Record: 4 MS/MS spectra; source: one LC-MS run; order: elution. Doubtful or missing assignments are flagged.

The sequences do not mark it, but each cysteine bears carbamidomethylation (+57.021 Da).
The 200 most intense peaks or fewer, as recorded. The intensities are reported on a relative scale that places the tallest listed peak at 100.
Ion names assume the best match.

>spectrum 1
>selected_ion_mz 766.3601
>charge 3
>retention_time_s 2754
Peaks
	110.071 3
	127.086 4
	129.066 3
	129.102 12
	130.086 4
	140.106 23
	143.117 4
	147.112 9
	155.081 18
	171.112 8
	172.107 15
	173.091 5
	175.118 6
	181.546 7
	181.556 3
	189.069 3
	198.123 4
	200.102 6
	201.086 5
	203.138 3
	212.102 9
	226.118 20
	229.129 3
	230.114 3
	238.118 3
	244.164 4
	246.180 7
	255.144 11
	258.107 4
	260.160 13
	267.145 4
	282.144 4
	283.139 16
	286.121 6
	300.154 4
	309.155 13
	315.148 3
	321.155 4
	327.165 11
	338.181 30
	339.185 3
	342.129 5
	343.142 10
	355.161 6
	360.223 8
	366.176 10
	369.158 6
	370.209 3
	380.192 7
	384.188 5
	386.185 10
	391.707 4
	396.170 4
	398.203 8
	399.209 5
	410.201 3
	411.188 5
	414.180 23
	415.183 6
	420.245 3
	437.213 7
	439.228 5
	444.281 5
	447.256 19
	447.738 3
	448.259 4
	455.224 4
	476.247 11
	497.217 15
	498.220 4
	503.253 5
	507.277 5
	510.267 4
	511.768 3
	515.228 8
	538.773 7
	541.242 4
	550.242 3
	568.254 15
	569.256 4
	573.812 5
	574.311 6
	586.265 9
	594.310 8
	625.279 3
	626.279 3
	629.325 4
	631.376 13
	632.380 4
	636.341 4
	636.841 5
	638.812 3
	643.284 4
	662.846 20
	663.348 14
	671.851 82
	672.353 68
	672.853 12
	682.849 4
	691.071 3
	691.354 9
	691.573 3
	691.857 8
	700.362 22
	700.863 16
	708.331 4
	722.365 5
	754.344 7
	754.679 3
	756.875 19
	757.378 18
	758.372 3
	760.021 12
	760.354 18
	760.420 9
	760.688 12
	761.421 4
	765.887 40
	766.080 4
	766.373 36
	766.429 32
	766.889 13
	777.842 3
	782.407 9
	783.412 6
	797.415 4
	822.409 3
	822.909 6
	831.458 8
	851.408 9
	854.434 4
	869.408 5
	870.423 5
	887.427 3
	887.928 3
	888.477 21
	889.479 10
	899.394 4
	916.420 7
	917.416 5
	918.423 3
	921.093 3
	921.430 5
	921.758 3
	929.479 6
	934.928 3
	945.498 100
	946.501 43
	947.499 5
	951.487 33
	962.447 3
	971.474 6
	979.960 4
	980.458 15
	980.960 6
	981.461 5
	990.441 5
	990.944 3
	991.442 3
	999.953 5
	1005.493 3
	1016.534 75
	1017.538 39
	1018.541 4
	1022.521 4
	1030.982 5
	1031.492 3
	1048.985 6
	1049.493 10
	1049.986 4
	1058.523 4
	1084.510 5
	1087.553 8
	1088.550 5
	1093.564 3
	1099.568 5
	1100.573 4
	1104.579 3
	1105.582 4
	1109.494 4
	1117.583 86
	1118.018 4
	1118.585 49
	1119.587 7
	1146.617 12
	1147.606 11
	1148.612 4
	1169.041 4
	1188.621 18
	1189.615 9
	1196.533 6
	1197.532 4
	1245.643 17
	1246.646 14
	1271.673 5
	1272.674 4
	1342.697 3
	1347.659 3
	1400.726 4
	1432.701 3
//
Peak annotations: 147.112 is y1; 246.180 is y2; 420.245 is y4; 507.277 is y5; 594.310 is y6; 722.365 is y7; 851.408 is y8; 980.458 is y9; 1109.494 is y10; 1196.533 is y11; 869.408 is y15^2+; 934.928 is y16^2+; 1048.985 is y18^2+; 1084.510 is y19^2+; 200.102 is b2; 916.420 is b8; 129.102 is y1-H2O; 130.086 is y1-NH3; 962.447 is y9-H2O; 990.441 is y17-H2O^2+; 282.144 is b3-NH3; 410.201 is b4-H2O; 411.188 is b4-NH3; 541.242 is b5-H2O; 899.394 is b8-NH3; 172.107 is a2; 760.021 is parent-H2O^3+; 760.354 is parent-NH3^3+; 760.688 is parent-NH3^3+ isotope; 917.416 is b8 isotope; 918.423 is b8 2nd isotope; 981.461 is y9 isotope; 990.944 is y17-H2O^2+ isotope; 991.442 is y17-H2O^2+ 2nd isotope; 1049.493 is y18^2+ isotope; 1049.986 is y18^2+ 2nd isotope; 1197.532 is y11 isotope
Putative peptide: QAVEMKNDK(prop)SEEEQSSSSVK isolated at M+1, very low / QAVEMK(prop)NDKSEEEQSSSSVK isolated at M+1, very low

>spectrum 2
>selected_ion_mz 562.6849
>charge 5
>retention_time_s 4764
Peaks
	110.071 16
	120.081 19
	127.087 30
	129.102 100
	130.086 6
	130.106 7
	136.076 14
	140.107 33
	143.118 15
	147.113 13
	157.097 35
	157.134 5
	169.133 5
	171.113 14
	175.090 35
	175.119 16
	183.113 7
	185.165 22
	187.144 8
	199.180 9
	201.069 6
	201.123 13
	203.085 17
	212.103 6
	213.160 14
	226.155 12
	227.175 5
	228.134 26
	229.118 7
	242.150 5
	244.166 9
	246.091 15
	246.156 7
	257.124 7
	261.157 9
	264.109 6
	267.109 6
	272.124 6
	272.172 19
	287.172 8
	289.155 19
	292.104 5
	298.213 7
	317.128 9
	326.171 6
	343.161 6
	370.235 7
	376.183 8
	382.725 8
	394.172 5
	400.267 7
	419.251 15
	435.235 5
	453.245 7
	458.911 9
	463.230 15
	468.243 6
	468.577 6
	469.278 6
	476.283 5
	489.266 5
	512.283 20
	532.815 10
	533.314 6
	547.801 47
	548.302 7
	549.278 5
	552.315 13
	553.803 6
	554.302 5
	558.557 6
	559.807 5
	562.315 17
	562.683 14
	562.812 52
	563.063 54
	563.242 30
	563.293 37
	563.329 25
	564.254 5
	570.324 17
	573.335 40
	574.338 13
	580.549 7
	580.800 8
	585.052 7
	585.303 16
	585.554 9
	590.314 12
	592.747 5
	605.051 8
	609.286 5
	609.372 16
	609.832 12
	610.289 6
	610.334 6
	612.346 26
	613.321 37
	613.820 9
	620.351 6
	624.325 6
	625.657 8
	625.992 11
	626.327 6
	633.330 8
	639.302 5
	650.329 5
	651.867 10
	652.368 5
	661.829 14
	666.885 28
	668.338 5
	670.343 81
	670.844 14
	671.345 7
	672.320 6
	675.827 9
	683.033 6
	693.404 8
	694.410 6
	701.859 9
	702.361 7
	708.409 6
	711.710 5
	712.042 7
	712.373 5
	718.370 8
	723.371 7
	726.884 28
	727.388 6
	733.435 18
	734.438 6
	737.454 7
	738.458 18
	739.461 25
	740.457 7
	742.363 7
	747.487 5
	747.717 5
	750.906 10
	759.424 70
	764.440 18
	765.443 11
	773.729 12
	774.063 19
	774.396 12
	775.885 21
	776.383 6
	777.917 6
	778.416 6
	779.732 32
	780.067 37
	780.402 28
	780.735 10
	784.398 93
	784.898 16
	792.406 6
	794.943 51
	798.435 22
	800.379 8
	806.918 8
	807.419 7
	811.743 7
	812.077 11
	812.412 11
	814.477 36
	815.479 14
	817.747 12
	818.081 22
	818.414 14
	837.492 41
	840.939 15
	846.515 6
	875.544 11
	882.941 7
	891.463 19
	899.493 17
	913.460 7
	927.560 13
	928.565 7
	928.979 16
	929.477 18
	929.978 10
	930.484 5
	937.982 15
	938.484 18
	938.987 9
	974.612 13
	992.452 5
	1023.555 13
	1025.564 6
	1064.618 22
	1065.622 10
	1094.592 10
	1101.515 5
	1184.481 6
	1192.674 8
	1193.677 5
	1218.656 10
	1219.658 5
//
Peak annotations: 175.119 is y1; 476.283 is y4; 573.335 is y5; 287.172 is y5^2+; 814.477 is y7; 927.560 is y8; 1064.618 is y9; 532.815 is y9^2+; 1192.674 is y10; 750.906 is y13^2+; 157.097 is b2; 228.134 is b3; 129.102 is a2; 562.683 is parent^5+; 326.171 is internal-PVE; 463.230 is internal-PVEH; 110.071 is imm. H; 120.081 is imm. F; 130.106 is a2 isotope; 533.314 is y9^2+ isotope; 574.338 is y5 isotope; 815.479 is y7 isotope; 928.565 is y8 isotope; 1065.622 is y9 isotope; 1193.677 is y10 isotope
Putative peptide: GVAM(ox)NPVEHPFGGGNHQHIGK(prop)PSTIR, very low

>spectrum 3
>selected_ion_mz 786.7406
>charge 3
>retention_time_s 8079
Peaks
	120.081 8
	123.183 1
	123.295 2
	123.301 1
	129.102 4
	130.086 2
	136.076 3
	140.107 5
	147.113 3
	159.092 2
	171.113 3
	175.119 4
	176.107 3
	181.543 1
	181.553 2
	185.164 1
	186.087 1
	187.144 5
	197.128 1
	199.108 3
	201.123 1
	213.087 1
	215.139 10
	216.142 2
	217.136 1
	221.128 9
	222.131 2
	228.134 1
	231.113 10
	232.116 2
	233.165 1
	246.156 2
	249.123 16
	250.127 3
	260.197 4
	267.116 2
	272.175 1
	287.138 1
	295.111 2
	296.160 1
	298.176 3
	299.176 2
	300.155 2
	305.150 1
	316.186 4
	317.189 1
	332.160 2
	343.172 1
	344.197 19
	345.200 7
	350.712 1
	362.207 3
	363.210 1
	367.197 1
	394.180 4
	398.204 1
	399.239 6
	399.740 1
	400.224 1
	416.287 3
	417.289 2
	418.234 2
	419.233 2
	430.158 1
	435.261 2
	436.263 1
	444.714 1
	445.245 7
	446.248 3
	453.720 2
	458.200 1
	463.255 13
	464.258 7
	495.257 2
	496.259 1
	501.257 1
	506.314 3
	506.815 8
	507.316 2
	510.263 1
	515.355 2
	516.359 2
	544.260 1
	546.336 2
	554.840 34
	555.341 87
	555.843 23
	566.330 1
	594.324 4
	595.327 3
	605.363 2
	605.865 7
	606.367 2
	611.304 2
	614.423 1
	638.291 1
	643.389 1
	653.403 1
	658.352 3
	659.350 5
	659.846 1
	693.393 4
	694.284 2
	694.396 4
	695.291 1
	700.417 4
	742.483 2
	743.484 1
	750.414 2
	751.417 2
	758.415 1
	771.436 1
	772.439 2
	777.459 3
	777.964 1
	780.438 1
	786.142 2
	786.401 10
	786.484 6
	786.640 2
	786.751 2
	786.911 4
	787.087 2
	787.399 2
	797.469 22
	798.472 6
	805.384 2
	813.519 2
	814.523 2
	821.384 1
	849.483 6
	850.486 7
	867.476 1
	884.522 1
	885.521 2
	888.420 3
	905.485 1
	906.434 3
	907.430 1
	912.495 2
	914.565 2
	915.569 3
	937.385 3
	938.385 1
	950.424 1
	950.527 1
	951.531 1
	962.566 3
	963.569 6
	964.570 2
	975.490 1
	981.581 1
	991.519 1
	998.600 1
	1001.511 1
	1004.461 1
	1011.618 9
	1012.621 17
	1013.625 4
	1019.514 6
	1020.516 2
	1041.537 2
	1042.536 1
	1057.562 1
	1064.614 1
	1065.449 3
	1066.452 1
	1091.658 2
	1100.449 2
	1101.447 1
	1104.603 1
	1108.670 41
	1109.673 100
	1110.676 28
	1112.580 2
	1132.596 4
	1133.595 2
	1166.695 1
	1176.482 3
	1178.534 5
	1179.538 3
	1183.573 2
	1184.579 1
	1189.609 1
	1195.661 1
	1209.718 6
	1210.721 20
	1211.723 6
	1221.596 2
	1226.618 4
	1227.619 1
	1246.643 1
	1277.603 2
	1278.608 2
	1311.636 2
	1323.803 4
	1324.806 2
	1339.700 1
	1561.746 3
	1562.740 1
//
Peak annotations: 175.119 is y1; 700.417 is y6; 350.712 is y6^2+; 797.469 is y7; 399.239 is y7^2+; 912.495 is y8; 1041.537 is y9; 1112.580 is y10; 1226.618 is y11; 1339.700 is y12; 343.172 is b3; 458.200 is b4; 805.384 is b6; 906.434 is b7; 453.720 is b7^2+; 1019.514 is b8; 510.263 is b8^2+; 1132.596 is b9; 1246.643 is b10; 1561.746 is b13; 780.438 is y7-NH3; 888.420 is b7-H2O; 444.714 is b7-H2O^2+; 1001.511 is b8-H2O; 501.257 is b8-H2O^2+; 821.384 is b14-NH3^2+; 991.519 is a8; 1104.603 is a9; 136.076 is imm. Y; 399.740 is y7^2+ isotope; 798.472 is y7 isotope; 907.430 is b7 isotope; 1020.516 is b8 isotope; 1042.536 is y9 isotope; 1133.595 is b9 isotope; 1227.619 is y11 isotope; 1562.740 is b13 isotope
Putative peptide: ARDDYK(prop)TLINAEDPPMVVVR, low

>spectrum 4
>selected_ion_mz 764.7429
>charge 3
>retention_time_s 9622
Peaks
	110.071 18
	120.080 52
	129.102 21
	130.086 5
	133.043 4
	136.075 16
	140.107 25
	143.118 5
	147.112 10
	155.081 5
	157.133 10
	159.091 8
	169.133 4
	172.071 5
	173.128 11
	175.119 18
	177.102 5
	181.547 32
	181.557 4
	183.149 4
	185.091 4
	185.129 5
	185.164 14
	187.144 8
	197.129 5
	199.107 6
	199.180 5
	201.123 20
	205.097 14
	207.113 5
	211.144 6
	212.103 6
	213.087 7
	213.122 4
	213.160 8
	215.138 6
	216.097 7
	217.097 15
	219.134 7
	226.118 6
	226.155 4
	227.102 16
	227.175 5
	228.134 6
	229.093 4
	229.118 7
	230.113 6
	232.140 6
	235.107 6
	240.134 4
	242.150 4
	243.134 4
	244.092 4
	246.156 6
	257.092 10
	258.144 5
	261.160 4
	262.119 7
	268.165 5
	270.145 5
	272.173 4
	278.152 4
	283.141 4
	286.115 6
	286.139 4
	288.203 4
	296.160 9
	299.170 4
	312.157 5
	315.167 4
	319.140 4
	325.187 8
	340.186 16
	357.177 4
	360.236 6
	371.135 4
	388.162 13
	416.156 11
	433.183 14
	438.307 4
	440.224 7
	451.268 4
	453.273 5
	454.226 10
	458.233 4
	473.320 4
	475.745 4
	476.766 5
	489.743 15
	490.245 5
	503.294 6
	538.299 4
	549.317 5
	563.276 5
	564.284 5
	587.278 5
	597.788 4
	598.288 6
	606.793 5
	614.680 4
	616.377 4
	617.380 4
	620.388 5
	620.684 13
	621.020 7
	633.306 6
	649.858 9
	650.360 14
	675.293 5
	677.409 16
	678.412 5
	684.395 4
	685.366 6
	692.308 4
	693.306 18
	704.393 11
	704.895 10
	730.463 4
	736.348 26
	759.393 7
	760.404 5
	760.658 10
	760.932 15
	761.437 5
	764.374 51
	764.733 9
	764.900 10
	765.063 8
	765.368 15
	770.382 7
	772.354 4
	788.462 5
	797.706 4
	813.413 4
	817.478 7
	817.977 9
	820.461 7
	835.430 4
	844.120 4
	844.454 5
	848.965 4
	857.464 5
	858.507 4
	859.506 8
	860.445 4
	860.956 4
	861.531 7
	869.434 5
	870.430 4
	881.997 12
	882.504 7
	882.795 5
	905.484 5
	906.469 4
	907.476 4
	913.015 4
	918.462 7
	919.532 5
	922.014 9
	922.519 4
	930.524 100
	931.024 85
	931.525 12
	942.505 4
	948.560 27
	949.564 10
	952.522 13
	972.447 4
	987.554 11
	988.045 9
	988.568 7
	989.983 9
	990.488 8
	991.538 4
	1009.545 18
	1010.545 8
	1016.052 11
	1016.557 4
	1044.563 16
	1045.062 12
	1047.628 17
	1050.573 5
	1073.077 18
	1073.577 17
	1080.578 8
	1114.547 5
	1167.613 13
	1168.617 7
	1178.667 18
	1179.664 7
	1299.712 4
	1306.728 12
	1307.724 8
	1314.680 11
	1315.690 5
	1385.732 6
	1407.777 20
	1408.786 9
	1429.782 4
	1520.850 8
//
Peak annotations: 147.112 is y1; 360.236 is y3; 473.320 is y4; 620.388 is y5; 677.409 is y6; 861.531 is y7; 948.560 is y8; 1047.628 is y9; 1178.667 is y10; 1306.728 is y11; 1407.777 is y12; 704.393 is y12^2+; 1520.850 is y13; 760.932 is y13^2+; 817.478 is y14^2+; 881.997 is y15^2+; 930.524 is y16^2+; 987.554 is y17^2+; 1016.052 is y18^2+; 1044.563 is y19^2+; 1073.077 is y20^2+; 205.097 is b2; 262.119 is b3; 319.140 is b4; 433.183 is b5; 772.354 is b8; 1114.547 is b11; 129.102 is y1-H2O; 130.086 is y1-NH3; 922.014 is y16-NH3^2+; 416.156 is b5-NH3; 177.102 is a2; 172.071 is internal-GGG; 229.093 is internal-GGN; 286.115 is internal-GGGN; 340.186 is internal-PEL; 453.273 is internal-PELL; 454.226 is internal-NPEL; 120.080 is imm. F; 678.412 is y6 isotope; 704.895 is y12^2+ isotope; 761.437 is y13^2+ isotope; 817.977 is y14^2+ isotope; 882.504 is y15^2+ isotope; 922.519 is y16-NH3^2+ isotope; 931.024 is y16^2+ isotope; 931.525 is y16^2+ 2nd isotope; 949.564 is y8 isotope; 1016.557 is y18^2+ isotope; 1045.062 is y19^2+ isotope; 1073.577 is y20^2+ isotope; 1179.664 is y10 isotope; 1307.724 is y11 isotope; 1408.786 is y12 isotope
Putative peptide: FGGGNPELLTQMVSK(prop)GFLGRK, high

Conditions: The study covers Escherichia coli and Homo sapiens. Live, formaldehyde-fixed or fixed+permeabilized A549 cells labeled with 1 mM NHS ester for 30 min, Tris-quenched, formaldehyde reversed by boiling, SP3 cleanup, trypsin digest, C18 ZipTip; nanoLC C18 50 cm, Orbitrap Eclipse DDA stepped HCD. Experimental condition: strain: A549; material: cells; treatment: 4% formaldehyde fixation; dose: 1 mM labeling reagent; time: 30 min labeling; medium: Ham's F-12K with 10% FBS. The peptides result from digestion with trypsin. Acquisition details: instrument Orbitrap Eclipse, fragmentation HCD.